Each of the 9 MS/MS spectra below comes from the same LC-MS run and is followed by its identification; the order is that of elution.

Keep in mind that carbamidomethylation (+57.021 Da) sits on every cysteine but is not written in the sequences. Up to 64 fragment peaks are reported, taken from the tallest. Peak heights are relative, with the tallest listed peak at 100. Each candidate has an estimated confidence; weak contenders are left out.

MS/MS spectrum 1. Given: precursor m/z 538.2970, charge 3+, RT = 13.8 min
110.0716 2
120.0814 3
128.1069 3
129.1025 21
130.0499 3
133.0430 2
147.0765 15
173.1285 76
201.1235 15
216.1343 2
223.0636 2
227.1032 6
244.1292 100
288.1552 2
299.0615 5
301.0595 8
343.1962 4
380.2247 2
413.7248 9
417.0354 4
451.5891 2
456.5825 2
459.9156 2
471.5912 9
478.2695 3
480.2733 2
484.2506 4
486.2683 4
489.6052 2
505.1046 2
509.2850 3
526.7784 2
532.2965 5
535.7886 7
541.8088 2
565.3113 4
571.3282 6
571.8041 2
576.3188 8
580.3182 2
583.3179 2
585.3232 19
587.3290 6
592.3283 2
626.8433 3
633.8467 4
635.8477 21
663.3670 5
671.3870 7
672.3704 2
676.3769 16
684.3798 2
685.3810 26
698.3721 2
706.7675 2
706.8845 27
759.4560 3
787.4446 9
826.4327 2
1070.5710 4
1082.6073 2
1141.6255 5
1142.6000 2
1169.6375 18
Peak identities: 147.0765 y1 | 244.1292 y2 | 343.1962 y3 | 672.3704 y7 | 413.7248 y9^2 | 663.3670 y14^2 | 706.8845 y15^2 | 471.5912 y15^3 | 509.2850 y16^3 | 201.1235 b2 | 288.1552 b3 | 787.4446 b8 | 1142.6000 b13 | 571.8041 b13^2 | 635.8477 b14^2 | 685.3810 b15^2 | 130.0499 y1-17 | 227.1032 y2-17 | 484.2506 y11-17^2 | 698.3721 y15-17^2 | 626.8433 b14-18^2 | 676.3769 b15-18^2 | 173.1285 a2 | 532.2965 parent-18^3 | 216.1343 internal SK
Call: SISGKRSAPGGGSKVPQ
Chance of being right: 0.99
Modifications: none
Monoisotopic mass: 1611.8693 Da
Share of listed intensity explained: 67%
Source protein: Nucleophosmin (NPM1, P06748)
Residues: 137-153
Precursor neutral mass: 1611.869 Da

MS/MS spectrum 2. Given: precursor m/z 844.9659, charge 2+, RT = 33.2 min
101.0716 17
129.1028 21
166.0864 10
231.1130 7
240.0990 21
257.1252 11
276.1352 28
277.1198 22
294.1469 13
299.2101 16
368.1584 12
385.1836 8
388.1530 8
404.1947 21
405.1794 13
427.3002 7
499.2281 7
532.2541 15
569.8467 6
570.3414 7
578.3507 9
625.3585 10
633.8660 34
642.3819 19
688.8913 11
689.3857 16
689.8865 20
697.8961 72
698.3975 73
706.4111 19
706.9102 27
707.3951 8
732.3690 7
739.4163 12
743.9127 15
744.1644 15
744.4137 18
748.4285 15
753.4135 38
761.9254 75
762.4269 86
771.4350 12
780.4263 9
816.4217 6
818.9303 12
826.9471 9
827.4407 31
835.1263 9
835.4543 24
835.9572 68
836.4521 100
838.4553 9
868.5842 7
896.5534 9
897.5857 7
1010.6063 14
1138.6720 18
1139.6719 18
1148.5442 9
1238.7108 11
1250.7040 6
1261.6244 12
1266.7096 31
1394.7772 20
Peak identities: 166.0864 y1 | 294.1469 y2 | 1148.5442 y9 | 1261.6244 y10 | 780.4263 y13^2 | 299.2101 b3 | 427.3002 b4 | 896.5534 b8 | 1010.6063 b9 | 1138.6720 b10 | 569.8467 b10^2 | 1266.7096 b11 | 633.8660 b11^2 | 1394.7772 b12 | 697.8961 b12^2 | 761.9254 b13^2 | 276.1352 y2-18 | 277.1198 y2-17 | 404.1947 y3-18 | 405.1794 y3-17 | 532.2541 y4-18 | 625.3585 b11-17^2 | 688.8913 b12-18^2 | 689.3857 b12-17^2 | 753.4135 b13-17^2 | 835.4543 parent-18^2 | 835.9572 parent-17^2 | 257.1252 internal QQ | 385.1836 internal QQQ | 499.2281 internal NQQQ | 101.0716 imm(Q) | 689.8865 b12-17^2 isotope | 698.3975 b12^2 isotope | 762.4269 b13^2 isotope | 836.4521 parent-17^2 isotope | 1139.6719 b10 isotope
Call: KGIKLREANQQQQF with an M+1 precursor
Chance of being right: 0.99
Modifications: none
Monoisotopic mass: 1686.9166 Da
Share of listed intensity explained: 73%
Source protein: Spectrin alpha chain, non-erythrocytic 1 (SPTAN1, Q13813)
Residues: 670-683
Precursor neutral mass: 1687.917 Da (M+1 peak)

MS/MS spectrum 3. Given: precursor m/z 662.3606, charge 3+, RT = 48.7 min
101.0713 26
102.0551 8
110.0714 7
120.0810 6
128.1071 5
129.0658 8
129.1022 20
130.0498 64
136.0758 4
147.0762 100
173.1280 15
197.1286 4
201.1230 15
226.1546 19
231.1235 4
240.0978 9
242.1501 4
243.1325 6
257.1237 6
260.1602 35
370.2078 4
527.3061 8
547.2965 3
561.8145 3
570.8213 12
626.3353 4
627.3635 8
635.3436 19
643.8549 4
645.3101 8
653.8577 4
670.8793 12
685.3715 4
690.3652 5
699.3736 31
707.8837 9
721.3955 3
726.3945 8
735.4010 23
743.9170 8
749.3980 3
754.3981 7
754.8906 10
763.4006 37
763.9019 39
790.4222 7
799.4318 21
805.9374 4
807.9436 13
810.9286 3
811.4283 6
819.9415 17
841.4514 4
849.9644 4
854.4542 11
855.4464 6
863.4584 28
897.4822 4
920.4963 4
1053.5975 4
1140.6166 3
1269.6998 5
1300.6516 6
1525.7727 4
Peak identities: 147.0762 y1 | 260.1602 y2 | 201.1230 b2 | 570.8213 b11^2 | 627.3635 b12^2 | 670.8793 b13^2 | 735.4010 b14^2 | 799.4318 b15^2 | 863.4584 b16^2 | 129.0658 y1-18 | 130.0498 y1-17 | 242.1501 y2-18 | 243.1325 y2-17 | 370.2078 y3-18 | 561.8145 b11-18^2 | 726.3945 b14-18^2 | 790.4222 b15-18^2 | 854.4542 b16-18^2 | 173.1280 a2 | 226.1546 internal PK | 257.1237 internal QQ | 101.0713 imm(Q) | 102.0551 imm(E)
Call: VTPKTTGARVELSEQQLQ
Chance of being right: 0.90
Modifications: none
Monoisotopic mass: 1984.0589 Da
Share of listed intensity explained: 55%
Source protein: 2',3'-cyclic-nucleotide 3'-phosphodiesterase (CNP, P09543)
Residues: 291-308
Precursor neutral mass: 1984.060 Da

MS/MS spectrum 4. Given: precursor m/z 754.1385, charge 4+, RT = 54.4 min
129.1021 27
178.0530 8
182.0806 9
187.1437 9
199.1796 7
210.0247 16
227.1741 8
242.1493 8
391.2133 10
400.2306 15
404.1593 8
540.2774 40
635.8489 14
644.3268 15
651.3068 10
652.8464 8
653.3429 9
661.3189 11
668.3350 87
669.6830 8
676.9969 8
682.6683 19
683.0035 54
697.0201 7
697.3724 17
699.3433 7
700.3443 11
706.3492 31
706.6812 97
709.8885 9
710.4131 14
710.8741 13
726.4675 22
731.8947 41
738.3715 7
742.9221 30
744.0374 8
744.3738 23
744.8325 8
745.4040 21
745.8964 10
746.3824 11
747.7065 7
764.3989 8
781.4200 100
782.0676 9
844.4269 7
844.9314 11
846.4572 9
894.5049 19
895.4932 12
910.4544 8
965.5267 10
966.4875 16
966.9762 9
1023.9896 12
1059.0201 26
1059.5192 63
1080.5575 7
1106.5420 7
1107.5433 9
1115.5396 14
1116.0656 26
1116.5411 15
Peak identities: 182.0806 y1 | 540.2774 y4 | 668.3350 y5 | 781.4200 y6 | 391.2133 y6^2 | 894.5049 y7 | 1080.5575 y9 | 644.3268 b18^3 | 682.6683 b19^3 | 1059.0201 b20^2 | 706.3492 b20^3 | 744.0374 b21^3 | 651.3068 y5-17 | 764.3989 y6-17 | 895.4932 b8-18 | 1106.5420 b21-18^2 | 683.0035 b19^3 isotope | 706.6812 b20^3 isotope | 744.3738 b21^3 isotope | 1059.5192 b20^2 isotope
Call: DTRKIVEACKAKTDAGGEDAILQTRTY with an M+3 precursor
Chance of being right: 0.90
Modifications: only the fixed ones
Monoisotopic mass: 3009.5189 Da
Share of listed intensity explained: 54%
Source protein: Ubiquitin-like-conjugating enzyme ATG3 (ATG3, Q9NT62)
Residues: 174-200
Precursor neutral mass: 3012.525 Da (M+3 peak)

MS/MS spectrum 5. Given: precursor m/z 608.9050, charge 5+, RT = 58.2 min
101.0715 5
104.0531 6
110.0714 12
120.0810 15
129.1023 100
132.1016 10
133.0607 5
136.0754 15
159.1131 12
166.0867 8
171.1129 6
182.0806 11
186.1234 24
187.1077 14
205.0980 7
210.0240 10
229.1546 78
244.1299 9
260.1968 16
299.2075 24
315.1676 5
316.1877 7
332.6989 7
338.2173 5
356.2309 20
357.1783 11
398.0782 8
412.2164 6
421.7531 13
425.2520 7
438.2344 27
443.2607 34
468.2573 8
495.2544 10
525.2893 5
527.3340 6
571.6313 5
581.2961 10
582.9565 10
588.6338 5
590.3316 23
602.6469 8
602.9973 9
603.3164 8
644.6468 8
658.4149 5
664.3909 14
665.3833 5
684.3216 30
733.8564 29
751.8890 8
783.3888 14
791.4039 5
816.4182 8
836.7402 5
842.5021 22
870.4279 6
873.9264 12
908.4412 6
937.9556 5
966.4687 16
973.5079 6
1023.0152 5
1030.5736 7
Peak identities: 132.1016 y1 | 229.1546 y2 | 316.1877 y3 | 468.2573 b8^2 | 751.8890 b13^2 | 816.4182 b14^2 | 873.9264 b15^2 | 582.9565 b15^3 | 937.9556 b16^2 | 966.4687 b17^2 | 644.6468 b17^3 | 1023.0152 b18^2 | 870.4279 b23^3 | 908.4412 b24^3 | 412.2164 y4-18 | 101.0715 imm(Q) | 110.0714 imm(H) | 136.0754 imm(Y)
Call: SKHQNVQLPREGQEDQGLTKDYGNSPL with an M+2 precursor
Chance of being right: 0.90
Modifications: none
Monoisotopic mass: 3037.4853 Da
Share of listed intensity explained: 26%
Source protein: Polypyrimidine tract-binding protein 1 (PTBP1, P26599)
Residues: 435-461
Precursor neutral mass: 3039.489 Da (M+2 peak)

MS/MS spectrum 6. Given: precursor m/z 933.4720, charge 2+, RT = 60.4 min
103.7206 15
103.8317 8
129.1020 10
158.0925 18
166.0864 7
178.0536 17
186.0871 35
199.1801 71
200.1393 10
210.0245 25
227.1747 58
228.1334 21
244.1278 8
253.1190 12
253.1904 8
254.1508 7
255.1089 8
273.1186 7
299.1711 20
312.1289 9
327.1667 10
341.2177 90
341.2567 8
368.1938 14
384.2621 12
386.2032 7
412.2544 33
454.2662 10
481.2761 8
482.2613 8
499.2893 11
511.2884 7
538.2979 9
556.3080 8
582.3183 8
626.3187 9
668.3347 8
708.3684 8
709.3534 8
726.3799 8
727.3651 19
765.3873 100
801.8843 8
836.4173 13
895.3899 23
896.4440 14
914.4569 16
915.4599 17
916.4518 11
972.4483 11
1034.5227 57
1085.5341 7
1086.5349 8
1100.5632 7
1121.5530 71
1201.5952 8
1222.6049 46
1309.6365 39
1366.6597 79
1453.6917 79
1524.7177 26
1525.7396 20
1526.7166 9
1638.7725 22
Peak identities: 166.0864 y1 | 253.1190 y2 | 668.3347 y6 | 765.3873 y7 | 836.4173 y8 | 1034.5227 y10 | 1121.5530 y11 | 1222.6049 y12 | 1309.6365 y13 | 1366.6597 y14 | 1453.6917 y15 | 1524.7177 y16 | 1638.7725 y17 | 227.1747 b2 | 341.2177 b3 | 412.2544 b4 | 499.2893 b5 | 556.3080 b6 | 1100.5632 b12 | 916.4518 y9-17 | 481.2761 b5-18 | 482.2613 b5-17 | 538.2979 b6-18 | 626.3187 b7-17 | 726.3799 b8-18 | 727.3651 b8-17 | 914.4569 b10-18 | 199.1801 a2 | 384.2621 a4 | 158.0925 internal NA-28 | 186.0871 internal NA | 200.1393 internal LN-28 | 228.1334 internal LN | 255.1089 internal NAS-18 | 273.1186 internal NAS | 299.1711 internal LNA | 386.2032 internal LNAS | 915.4599 b10-18 isotope
Call: LLNASGSTSTPAPSRTASF with an M+1 precursor
Chance of being right: 0.99
Modifications: none
Monoisotopic mass: 1863.9327 Da
Share of listed intensity explained: 79%
Source protein: ATP-citrate synthase (ACLY, P53396)
Residues: 438-456
Precursor neutral mass: 1864.929 Da (M+1 peak)

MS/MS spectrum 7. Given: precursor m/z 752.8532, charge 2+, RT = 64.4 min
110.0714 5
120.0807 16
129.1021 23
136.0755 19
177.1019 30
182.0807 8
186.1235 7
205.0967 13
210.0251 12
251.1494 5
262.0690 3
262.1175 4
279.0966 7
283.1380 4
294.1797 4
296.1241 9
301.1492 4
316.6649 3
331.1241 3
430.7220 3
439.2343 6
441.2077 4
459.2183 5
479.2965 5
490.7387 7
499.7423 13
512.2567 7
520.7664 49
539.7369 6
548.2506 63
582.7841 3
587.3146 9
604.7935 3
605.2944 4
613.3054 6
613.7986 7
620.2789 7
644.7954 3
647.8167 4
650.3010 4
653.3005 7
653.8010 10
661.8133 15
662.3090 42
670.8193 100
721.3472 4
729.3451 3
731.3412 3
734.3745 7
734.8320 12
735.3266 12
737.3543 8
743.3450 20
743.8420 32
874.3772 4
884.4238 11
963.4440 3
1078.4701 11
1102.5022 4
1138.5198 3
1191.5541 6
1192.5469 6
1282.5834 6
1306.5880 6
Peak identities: 182.0807 y1 | 296.1241 y2 | 737.3543 y6 | 884.4238 y7 | 520.7664 y8^2 | 650.3010 y11^2 | 205.0967 b2 | 262.1175 b3 | 620.2789 b6 | 490.7387 b9^2 | 548.2506 b10^2 | 604.7935 b11^2 | 661.8133 b12^2 | 279.0966 y2-17 | 512.2567 y8-17^2 | 1138.5198 y9-17 | 1282.5834 y11-17 | 963.4440 b9-17 | 1078.4701 b10-17 | 539.7369 b10-17^2 | 1191.5541 b11-17 | 653.3005 b12-17^2 | 177.1019 a2 | 743.3450 parent-18^2 | 743.8420 parent-17^2 | 120.0807 imm(F) | 136.0755 imm(Y) | 605.2944 b11^2 isotope | 653.8010 b12-17^2 isotope | 662.3090 b12^2 isotope
Call: GFGSDRFGRDLNY with an M+1 precursor
Chance of being right: 0.99
Modifications: none
Monoisotopic mass: 1502.6902 Da
Share of listed intensity explained: 59%
Precursor neutral mass: 1503.692 Da (M+1 peak)

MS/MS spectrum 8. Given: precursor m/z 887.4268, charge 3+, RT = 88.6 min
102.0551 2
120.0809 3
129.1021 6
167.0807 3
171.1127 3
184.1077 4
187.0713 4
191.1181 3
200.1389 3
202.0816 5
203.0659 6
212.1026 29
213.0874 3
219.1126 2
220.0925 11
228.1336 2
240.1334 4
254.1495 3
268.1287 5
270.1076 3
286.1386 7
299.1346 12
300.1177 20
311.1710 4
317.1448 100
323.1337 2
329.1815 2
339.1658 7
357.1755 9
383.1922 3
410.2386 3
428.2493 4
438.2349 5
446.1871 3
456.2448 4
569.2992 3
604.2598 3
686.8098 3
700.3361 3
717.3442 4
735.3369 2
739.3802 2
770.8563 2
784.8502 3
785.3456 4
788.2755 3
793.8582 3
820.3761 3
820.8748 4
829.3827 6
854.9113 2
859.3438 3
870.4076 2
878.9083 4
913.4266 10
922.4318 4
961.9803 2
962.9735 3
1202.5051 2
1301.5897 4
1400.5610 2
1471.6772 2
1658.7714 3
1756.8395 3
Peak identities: 220.0925 y2 | 317.1448 y3 | 446.1871 y4 | 604.2598 y6 | 717.3442 y7 | 187.0713 b2 | 286.1386 b3 | 357.1755 b4 | 456.2448 b5 | 793.8582 b15^2 | 829.3827 b16^2 | 1756.8395 b17 | 878.9083 b17^2 | 922.4318 b18^2 | 202.0816 y2-18 | 203.0659 y2-17 | 299.1346 y3-18 | 300.1177 y3-17 | 268.1287 b3-18 | 339.1658 b4-18 | 438.2349 b5-18 | 784.8502 b15-18^2 | 785.3456 b15-17^2 | 820.3761 b16-18^2 | 820.8748 b16-17^2 | 870.4076 b17-17^2 | 913.4266 b18-18^2 | 102.0551 a1 | 329.1815 a4 | 428.2493 a5 | 171.1127 internal VA | 184.1077 internal PN-28 | 212.1026 internal PN | 228.1336 internal GVA
Call: EGVAVNDCIESGRQAAVSVLGTEPNS with an M+1 precursor
Chance of being right: 0.99
Modifications: only the fixed ones
Monoisotopic mass: 2658.2555 Da
Share of listed intensity explained: 78%
Source protein: Protoporphyrinogen oxidase (PPOX, P50336)
Residues: 452-477
Precursor neutral mass: 2659.259 Da (M+1 peak)

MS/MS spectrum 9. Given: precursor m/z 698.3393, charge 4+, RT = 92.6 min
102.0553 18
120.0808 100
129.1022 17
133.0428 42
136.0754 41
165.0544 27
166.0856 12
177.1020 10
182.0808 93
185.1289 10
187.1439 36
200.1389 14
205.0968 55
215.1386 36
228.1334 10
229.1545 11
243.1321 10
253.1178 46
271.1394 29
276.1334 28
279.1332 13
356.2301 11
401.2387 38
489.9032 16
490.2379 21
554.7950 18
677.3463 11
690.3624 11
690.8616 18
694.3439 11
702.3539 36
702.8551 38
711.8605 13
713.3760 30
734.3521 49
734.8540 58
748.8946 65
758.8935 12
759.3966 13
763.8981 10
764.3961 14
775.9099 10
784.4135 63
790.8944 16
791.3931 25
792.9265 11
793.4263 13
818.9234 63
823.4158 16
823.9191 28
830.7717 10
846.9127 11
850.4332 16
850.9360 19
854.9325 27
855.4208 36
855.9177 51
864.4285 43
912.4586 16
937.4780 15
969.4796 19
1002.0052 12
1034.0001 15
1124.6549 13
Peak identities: 166.0856 y1 | 554.7950 y9^2 | 734.3521 y12^2 | 489.9032 y12^3 | 790.8944 y13^2 | 855.4208 y14^2 | 969.4796 y16^2 | 1034.0001 y17^2 | 205.0968 b2 | 276.1334 b3 | 702.3539 y12-64^2 | 758.8935 y13-64^2 | 823.4158 y14-64^2 | 937.4780 y16-64^2 | 177.1020 a2 | 102.0553 imm(E) | 120.0808 imm(F) | 490.2379 y12^3 isotope | 702.8551 y12-64^2 isotope | 734.8540 y12^2 isotope | 759.3966 y13-64^2 isotope | 791.3931 y13^2 isotope | 823.9191 y14-64^2 isotope | 855.9177 y14^2 isotope
Call: FGAFGEIEN(deam)IELPM(ox)DTKTNERRGF with an M+2 precursor
Chance of being right: 0.85
Modifications: deamidation on N9 and oxidation on M14
Monoisotopic mass: 2787.3174 Da
Share of listed intensity explained: 42%
Source protein: Heterogeneous nuclear ribonucleoprotein D-like (HNRNPDL, O14979)
Residues: 253-276
Precursor neutral mass: 2789.328 Da (M+2 peak)

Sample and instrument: Sample: Homo sapiens. The enzyme used for digestion was chymotrypsin. Fragmentation: HCD; instrument: Q Exactive Plus.